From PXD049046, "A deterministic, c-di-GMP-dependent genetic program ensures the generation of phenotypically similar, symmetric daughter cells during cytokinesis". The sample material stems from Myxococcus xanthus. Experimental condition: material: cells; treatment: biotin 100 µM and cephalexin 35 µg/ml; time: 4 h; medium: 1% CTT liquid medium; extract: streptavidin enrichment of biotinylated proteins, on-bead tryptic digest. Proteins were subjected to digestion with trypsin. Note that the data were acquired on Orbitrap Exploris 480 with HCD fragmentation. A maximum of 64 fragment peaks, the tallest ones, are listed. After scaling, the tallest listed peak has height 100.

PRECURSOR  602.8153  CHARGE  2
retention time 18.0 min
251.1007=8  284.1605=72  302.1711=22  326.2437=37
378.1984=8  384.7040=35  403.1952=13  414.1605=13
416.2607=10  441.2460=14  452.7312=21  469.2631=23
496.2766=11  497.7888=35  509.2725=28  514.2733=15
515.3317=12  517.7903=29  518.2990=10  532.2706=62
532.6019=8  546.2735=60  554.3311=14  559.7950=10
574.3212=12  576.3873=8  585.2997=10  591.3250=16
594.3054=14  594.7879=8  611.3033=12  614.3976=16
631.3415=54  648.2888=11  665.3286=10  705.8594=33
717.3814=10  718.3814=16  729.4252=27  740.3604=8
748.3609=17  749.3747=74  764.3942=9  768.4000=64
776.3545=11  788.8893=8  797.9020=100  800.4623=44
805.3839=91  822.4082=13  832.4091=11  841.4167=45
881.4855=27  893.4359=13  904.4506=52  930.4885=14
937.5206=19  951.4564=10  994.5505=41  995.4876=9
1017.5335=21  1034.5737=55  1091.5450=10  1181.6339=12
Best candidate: IPTEVM(+15.99)LTER 90%
PTMs: oxidation on M6 | Calculated mass: 1203.6169 Da | Cleavages seen: 5 of 9
Peak identities:
251.1007=8(?)  284.1605=72(?)  302.1711=22(?)  326.2437=37(?)
378.1984=8(?)  384.7040=35(?)  403.1952=13(?)  414.1605=13(?)
416.2607=10(?)  441.2460=14(?)  452.7312=21(?)  469.2631=23(?)
496.2766=11(?)  497.7888=35(?)  509.2725=28(?)  514.2733=15(y9-CH4SO++)
515.3317=12(?)  517.7903=29(?)  518.2990=10(y4)  532.2706=62(?)
532.6019=8(?)  546.2735=60(y9++)  554.3311=14(?)  559.7950=10(?)
574.3212=12(?)  576.3873=8(?)  585.2997=10(?)  591.3250=16(?)
594.3054=14(parent-NH3++)  594.7879=8(?)  611.3033=12(?)  614.3976=16(?)
631.3415=54(?)  648.2888=11(?)  665.3286=10(y5)  705.8594=33(?)
717.3814=10(?)  718.3814=16(?)  729.4252=27(?)  740.3604=8(?)
748.3609=17(?)  749.3747=74(?)  764.3942=9(y6)  768.4000=64(?)
776.3545=11(?)  788.8893=8(?)  797.9020=100(?)  800.4623=44(?)
805.3839=91(?)  822.4082=13(?)  832.4091=11(?)  841.4167=45(?)
881.4855=27(?)  893.4359=13(y7)  904.4506=52(?)  930.4885=14(y8-CH4SO)
937.5206=19(?)  951.4564=10(?)  994.5505=41(?)  995.4876=9(?)
1017.5335=21(?)  1034.5737=55(?)  1091.5450=10(y9)  1181.6339=12(?)
Probably mixed in: STLVGHDTFTK, charge 2, m/z 603.31; its peaks: b3 302.1711, y4 496.2766, y5 611.3033, y6 748.3609, y7 805.3839, y8 904.4506, y9 1017.5335